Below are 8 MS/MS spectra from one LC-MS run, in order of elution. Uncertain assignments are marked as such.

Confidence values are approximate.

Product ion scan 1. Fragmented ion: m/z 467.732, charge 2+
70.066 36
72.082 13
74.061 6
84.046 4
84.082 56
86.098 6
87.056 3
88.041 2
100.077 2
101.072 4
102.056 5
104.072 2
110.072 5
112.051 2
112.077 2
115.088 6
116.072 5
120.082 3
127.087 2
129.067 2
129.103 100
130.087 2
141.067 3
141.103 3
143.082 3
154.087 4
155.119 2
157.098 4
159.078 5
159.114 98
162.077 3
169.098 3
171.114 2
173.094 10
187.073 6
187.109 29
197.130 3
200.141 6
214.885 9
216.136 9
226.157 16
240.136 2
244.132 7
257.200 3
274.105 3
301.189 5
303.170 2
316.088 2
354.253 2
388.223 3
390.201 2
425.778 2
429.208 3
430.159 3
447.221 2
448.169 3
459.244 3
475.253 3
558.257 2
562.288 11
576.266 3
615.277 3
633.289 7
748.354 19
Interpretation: SVGESSSKGP - high
Cleavages seen: 8 of 9; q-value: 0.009; Measured neutral mass: 933.449 Da
Annotated peaks: 116.072 is y1, 173.094 is y2, 301.189 is y3, 388.223 is y4, 475.253 is y5, 562.288 is y6, 748.354 is y8, 187.109 is b2, 244.132 is b3, 169.098 is b2-18, 159.114 is a2, 216.136 is a3, 129.103 is int(VG-28), 157.098 is int(VG), 159.078 is int(GE-28), 187.073 is int(GE), 274.105 is int(GES), 303.170 is int(SSK), 390.201 is int(SSSK), 70.066 is imm P, 72.082 is imm V, 84.046 is imm E-18, 84.082 is imm K-17, 102.056 is imm E

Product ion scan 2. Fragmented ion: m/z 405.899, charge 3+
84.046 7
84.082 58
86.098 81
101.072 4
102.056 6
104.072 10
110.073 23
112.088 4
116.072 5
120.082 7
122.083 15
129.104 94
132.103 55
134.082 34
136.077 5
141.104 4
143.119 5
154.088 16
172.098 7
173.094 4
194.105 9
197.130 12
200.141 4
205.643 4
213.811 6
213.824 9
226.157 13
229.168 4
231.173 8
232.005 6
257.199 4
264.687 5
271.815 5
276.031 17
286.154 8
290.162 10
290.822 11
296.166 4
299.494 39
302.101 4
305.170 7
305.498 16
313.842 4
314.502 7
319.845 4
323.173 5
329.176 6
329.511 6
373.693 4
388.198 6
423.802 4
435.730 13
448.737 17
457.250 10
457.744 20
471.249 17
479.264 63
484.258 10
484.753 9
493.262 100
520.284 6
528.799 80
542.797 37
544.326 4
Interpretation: none found
Measured neutral mass: 1214.675 Da

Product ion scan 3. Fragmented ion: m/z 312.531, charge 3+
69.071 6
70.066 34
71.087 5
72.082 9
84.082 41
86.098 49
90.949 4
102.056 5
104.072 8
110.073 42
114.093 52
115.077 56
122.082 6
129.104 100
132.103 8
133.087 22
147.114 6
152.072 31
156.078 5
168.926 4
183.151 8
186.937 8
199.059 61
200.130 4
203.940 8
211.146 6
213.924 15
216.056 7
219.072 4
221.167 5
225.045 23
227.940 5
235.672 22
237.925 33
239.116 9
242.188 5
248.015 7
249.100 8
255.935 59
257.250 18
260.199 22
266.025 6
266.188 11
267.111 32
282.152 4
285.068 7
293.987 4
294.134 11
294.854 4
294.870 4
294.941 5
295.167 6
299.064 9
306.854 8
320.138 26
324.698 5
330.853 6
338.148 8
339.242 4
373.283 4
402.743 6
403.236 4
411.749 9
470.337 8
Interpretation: HEAKPLKL - fairly high
Cleavages seen: 6 of 7; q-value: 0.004; Measured neutral mass: 934.571 Da
Annotated peaks: 132.103 is y1, 260.199 is y2, 373.283 is y3, 470.337 is y4, 235.672 is y4^2, 267.111 is b2, 338.148 is b3, 282.152 is b5^2, 402.743 is b7^2, 114.093 is y1-18, 242.188 is y2-18, 249.100 is b2-18, 320.138 is b3-18, 239.116 is a2, 306.854 is precursor-17^3, 339.242 is int(KPL), 70.066 is imm P, 84.082 is imm K-17, 86.098 is imm L/I, 102.056 is imm E, 110.073 is imm H

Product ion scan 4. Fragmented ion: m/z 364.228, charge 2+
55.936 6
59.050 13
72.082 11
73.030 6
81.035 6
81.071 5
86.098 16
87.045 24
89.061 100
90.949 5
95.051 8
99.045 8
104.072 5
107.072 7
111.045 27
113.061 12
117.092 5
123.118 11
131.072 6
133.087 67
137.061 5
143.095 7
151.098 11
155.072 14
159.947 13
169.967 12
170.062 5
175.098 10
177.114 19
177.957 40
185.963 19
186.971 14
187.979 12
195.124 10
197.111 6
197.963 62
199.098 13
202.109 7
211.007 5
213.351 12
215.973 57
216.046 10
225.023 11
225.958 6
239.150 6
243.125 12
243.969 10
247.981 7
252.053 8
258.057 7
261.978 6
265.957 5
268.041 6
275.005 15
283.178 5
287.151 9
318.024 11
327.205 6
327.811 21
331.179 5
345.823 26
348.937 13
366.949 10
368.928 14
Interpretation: no confident match
Measured neutral mass: 726.441 Da

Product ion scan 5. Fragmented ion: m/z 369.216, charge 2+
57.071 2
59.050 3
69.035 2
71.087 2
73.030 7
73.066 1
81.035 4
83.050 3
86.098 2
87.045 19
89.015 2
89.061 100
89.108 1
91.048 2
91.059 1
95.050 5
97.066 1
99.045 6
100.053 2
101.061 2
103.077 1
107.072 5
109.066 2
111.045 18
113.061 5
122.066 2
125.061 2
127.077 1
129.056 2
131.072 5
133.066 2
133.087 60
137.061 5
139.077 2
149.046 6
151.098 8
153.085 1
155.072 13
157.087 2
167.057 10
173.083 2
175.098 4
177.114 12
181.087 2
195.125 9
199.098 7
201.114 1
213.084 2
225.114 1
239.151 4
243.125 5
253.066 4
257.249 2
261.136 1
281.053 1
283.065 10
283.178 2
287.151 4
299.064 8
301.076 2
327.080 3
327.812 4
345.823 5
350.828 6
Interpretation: unknown
Measured neutral mass: 736.417 Da

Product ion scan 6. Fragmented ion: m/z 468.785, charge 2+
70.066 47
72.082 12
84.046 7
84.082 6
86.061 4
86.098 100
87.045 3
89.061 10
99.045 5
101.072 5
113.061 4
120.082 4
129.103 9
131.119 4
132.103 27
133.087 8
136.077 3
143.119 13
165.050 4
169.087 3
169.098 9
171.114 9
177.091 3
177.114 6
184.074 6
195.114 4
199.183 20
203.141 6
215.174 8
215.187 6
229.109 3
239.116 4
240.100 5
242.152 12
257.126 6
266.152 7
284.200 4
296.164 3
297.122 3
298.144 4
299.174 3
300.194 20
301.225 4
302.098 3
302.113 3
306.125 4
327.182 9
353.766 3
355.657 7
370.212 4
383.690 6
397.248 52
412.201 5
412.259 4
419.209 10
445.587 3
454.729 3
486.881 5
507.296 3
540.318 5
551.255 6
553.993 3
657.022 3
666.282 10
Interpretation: GLLQQPPAL - fairly high
Cleavages seen: 7 of 8; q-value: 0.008; Measured neutral mass: 935.555 Da
Annotated peaks: 132.103 is y1, 203.141 is y2, 300.194 is y3, 397.248 is y4, 171.114 is b2, 284.200 is b3, 412.259 is b4, 540.318 is b5, 143.119 is a2, 169.098 is int(PA), 195.114 is int(PP), 242.152 is int(LQ), 257.126 is int(QQ), 266.152 is int(PPA), 370.212 is int(LQQ), 70.066 is imm P, 84.046 is imm Q-17, 86.098 is imm L/I, 101.072 is imm Q

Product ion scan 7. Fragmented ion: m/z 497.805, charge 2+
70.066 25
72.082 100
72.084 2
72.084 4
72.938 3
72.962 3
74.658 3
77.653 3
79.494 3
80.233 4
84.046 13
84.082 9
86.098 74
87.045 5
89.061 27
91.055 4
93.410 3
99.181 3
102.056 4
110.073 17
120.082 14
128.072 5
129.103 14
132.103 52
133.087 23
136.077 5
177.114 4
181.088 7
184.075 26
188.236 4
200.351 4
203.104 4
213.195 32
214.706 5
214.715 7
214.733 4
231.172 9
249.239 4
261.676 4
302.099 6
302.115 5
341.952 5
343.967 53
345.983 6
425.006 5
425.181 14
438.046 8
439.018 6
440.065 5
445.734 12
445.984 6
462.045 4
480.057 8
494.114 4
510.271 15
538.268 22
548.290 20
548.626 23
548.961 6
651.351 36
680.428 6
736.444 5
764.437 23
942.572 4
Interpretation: AESHIILVL - fairly high
Cleavages seen: 5 of 8; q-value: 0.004; Measured neutral mass: 993.595 Da
Annotated peaks: 132.103 is y1, 231.172 is y2, 425.181 is b4, 538.268 is b5, 651.351 is b6, 764.437 is b7, 510.271 is a5, 736.444 is a7, 72.082 is imm V, 84.046 is imm E-18, 86.098 is imm L/I, 102.056 is imm E, 110.073 is imm H

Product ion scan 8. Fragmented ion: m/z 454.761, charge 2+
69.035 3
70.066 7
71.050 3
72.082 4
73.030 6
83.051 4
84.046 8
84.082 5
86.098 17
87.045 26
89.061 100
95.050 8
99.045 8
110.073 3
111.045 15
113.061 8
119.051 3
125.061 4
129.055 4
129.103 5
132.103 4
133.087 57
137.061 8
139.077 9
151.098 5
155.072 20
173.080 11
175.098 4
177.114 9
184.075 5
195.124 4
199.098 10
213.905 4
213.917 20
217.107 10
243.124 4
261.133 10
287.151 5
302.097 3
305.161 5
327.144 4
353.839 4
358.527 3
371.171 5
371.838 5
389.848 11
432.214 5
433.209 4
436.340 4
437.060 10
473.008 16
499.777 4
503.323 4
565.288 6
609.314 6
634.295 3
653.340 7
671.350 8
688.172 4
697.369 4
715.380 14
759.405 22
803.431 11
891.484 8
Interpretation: no peptide assigned
Measured neutral mass: 907.507 Da

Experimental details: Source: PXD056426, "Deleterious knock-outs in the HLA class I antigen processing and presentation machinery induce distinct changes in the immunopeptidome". Derived from Homo sapiens. Experimental condition: strain: HAP1; material: cultured cells; extract: HLA class I immunopeptides (W6/32 immunoprecipitation). Sample preparation did not include digestion with a protease. How were the spectra acquired? On Q Exactive HF, using HCD.